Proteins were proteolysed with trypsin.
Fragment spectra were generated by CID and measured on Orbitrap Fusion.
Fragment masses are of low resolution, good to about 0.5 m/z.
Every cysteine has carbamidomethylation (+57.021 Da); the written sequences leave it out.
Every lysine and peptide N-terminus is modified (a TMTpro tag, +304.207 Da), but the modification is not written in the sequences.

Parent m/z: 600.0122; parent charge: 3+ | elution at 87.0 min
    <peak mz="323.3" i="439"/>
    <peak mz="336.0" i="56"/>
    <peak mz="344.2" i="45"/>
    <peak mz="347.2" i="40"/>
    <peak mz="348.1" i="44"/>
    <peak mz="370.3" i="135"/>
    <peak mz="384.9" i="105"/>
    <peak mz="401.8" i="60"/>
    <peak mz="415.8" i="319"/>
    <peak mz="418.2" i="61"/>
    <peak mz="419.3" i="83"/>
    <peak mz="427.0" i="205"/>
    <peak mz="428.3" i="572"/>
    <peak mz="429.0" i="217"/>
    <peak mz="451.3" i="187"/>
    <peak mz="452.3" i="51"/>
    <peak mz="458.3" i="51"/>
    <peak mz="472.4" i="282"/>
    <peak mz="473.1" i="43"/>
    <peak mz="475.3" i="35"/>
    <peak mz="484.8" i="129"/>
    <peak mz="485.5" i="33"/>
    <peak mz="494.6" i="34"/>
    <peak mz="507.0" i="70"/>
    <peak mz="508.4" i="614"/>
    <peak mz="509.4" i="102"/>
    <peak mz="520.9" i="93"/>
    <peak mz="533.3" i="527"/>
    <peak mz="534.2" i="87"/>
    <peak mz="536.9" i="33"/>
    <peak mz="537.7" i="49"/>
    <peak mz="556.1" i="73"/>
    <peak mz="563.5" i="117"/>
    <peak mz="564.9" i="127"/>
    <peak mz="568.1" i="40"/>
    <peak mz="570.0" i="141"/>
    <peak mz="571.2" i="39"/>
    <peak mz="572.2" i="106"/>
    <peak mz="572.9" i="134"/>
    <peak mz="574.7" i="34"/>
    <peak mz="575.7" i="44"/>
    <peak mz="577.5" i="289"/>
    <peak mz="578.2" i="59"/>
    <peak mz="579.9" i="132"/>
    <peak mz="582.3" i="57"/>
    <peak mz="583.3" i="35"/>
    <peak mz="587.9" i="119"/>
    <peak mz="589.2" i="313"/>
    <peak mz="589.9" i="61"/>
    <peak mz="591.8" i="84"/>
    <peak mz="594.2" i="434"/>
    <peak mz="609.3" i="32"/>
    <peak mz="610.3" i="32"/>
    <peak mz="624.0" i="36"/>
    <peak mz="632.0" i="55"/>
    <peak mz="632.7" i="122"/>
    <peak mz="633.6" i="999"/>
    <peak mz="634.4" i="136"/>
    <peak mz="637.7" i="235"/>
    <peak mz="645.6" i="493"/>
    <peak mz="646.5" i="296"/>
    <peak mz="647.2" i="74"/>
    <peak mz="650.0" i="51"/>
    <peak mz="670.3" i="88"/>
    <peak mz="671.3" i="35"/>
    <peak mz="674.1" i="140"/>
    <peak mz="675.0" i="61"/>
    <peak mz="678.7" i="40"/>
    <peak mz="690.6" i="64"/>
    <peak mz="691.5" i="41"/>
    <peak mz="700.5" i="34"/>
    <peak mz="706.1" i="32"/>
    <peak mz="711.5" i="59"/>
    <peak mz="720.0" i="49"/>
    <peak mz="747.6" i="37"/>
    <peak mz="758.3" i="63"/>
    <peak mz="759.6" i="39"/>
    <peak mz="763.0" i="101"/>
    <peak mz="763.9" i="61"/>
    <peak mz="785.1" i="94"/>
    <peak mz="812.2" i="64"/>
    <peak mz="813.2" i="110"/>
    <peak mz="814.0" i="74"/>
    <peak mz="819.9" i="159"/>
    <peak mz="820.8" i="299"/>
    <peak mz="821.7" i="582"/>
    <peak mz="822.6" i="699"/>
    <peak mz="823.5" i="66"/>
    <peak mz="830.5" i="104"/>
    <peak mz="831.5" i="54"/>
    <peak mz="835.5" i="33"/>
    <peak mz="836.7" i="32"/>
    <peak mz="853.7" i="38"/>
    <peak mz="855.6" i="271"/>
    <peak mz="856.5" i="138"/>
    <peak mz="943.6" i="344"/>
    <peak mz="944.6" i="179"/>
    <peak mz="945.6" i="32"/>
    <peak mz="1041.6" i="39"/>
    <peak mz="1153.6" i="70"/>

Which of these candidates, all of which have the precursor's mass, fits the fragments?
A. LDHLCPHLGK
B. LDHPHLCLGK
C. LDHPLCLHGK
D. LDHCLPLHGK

LDHCLPLHGK, listed as D. For the b and y ions, the match counts are 18 for A, 14 for B, 16 for C and 23 for D.

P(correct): 99%
Matched peaks:
- 633.6: y8^2
- 508.4: y2
- 428.3: y5^2
- 533.3: b2
- 645.6: b8^2 or y3
- 323.3: y3^2
- 594.2: prec-18^3
- 943.6: b5
- 415.8: b4^2
- 577.5: b7^2
- 472.4: b5^2
- 855.6: y5
- 451.3: y1
- 944.6: b5 13C
- 856.5: y5 13C
- 484.8: y6^2
- 564.9: y7^2
- 830.5: b4
- 509.4: y2 13C
- 520.9: b6^2
- 670.3: b3
- 534.2: b2 13C
- 1153.6: b7
- 831.5: b4 13C
- 452.3: y1 13C
- 671.3: b3 13C